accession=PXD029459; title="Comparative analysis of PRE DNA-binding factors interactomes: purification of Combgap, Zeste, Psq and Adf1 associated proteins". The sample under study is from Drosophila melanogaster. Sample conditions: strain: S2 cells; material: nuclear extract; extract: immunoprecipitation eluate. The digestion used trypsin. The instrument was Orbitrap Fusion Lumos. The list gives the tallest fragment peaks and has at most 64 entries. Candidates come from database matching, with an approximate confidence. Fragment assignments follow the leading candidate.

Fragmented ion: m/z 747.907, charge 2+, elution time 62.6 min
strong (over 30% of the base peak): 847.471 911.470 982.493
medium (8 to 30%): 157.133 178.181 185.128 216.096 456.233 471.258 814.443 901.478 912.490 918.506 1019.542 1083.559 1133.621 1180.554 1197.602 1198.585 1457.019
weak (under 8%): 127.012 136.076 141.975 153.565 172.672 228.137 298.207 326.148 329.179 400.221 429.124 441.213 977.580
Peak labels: 441.213 is y3; 911.470 is y7; 456.233 is y7^2; 982.493 is y8; 1083.559 is y9; 1197.602 is y10; 185.128 is b2; 298.207 is b3; 847.471 is y7-64; 918.506 is y8-64; 1180.554 is y10-17; 157.133 is a2; 216.096 is internal NT; 329.179 is internal INT; 471.258 is internal PLM[+15.9949]I
Putative peptide: ALINTAPLM[+15.9949]IFM[+15.9949]K
Certainty: firm
Formula: C68H115N15O18S2; Theoretical neutral mass: 1493.7986 Da; Matched intensity: 70%; Bonds covered: 6 of 12; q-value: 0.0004; Protein match: LD40224p (Grx3, Q9VJZ6); Protein positions: 124-136; Organism: Drosophila melanogaster; Measured neutral mass: 1493.799 Da; Residues the ladder does not order: A1-L2, P7-I10, F11-K13